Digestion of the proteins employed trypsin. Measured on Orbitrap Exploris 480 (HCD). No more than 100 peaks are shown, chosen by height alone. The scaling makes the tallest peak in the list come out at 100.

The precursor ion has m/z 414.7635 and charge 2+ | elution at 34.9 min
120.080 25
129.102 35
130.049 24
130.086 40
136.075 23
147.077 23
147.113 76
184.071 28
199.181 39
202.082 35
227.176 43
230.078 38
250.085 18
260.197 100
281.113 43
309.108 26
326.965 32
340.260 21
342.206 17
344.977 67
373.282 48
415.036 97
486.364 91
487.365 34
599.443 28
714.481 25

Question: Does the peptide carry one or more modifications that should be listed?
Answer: No modifications to list.

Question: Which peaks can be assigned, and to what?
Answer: y1 at 147.113 | y2 at 260.197 | y3 at 373.282 | y4 at 486.364 | y5 at 599.443 | y6 at 714.481 | b2 at 230.078 | y1-18 at 129.102 | y1-17 at 130.086 | a2 at 202.082 | internal-IL-28 at 199.181 | internal-IL at 227.176 | internal-ILL at 340.260 | y4 iso1 at 487.365

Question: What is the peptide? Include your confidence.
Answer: {"NDILLIK": "almost certain, 99%"}